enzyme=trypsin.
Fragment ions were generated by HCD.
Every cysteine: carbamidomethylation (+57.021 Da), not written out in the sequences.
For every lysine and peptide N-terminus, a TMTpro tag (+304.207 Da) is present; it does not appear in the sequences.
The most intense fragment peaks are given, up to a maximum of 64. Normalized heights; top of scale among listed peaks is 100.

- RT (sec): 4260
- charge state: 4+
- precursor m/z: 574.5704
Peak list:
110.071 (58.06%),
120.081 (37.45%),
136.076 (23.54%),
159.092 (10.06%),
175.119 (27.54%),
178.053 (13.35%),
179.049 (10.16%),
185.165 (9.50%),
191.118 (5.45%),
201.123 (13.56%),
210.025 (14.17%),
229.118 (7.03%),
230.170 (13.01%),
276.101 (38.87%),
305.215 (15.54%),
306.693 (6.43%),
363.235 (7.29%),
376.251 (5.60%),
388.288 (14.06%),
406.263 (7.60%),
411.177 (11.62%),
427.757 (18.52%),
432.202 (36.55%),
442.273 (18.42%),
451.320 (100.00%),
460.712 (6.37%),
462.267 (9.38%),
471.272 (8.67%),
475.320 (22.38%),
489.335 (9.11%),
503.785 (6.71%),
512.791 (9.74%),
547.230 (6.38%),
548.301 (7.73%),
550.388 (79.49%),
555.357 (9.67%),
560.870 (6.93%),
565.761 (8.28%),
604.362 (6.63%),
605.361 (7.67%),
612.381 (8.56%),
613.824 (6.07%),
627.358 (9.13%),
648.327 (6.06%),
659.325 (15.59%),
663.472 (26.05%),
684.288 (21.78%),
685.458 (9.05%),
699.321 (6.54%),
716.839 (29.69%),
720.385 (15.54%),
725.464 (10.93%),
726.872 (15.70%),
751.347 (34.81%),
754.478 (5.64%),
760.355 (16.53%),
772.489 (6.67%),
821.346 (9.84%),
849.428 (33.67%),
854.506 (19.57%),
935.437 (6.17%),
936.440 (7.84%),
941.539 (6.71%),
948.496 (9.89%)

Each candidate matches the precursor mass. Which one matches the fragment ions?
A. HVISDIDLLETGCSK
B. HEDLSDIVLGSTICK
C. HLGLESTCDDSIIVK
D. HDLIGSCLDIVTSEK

C; HLGLESTCDDSIIVK. Ion matches (b and y): 3 for A, 2 for B, 16 for C and 2 for D.

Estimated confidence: almost certain, 99%
Explained peaks:
y1	451.32
y2	550.39
imm H	110.07
b11-H2O²⁺	751.35
b10²⁺	716.84
y3	663.47
b5	854.51
b5²⁺	427.76
b1	442.27
b11²⁺	760.36
b9²⁺	659.33
intact tag	305.22
int SI	201.12
b4	725.46
b7-H2O²⁺	512.79
b2	555.36
b6-H2O²⁺	462.27
b6²⁺	471.27
b3	612.38
b4²⁺	363.24
b6	941.54
b3²⁺	306.69